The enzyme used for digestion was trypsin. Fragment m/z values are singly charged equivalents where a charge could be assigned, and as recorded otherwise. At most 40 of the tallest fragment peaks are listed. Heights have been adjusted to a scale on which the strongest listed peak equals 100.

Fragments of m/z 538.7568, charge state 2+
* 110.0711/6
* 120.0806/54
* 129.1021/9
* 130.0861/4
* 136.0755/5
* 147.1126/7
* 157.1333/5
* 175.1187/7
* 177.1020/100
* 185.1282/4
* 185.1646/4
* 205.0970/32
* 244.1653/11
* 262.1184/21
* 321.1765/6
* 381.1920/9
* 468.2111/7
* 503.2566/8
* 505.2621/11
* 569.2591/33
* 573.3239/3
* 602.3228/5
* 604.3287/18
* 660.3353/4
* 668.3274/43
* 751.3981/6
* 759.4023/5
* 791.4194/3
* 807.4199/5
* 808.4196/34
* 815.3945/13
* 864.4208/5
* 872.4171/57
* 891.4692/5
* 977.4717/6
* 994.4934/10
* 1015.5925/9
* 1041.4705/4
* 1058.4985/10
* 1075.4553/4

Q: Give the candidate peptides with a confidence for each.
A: GFGFVTM(+15.99)SSK (0.99)

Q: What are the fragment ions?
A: a2 = 177.1020, y8 = 872.4171, F immonium = 120.0806, y6 = 668.3274, y8-CH4SO = 808.4196, y5 = 569.2591, b2 = 205.0970, b3 = 262.1184, y6-CH4SO = 604.3287, y7 = 815.3945, y5-CH4SO = 505.2621, y1-H2O = 129.1021, y4 = 468.2111, y1 = 147.1126, y7-CH4SO = 751.3981, y3 = 321.1765, y1-NH3 = 130.0861

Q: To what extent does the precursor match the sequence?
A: theoretical_mz=538.7577; error=-1.7 ppm.

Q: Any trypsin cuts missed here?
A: Missed sites: 0.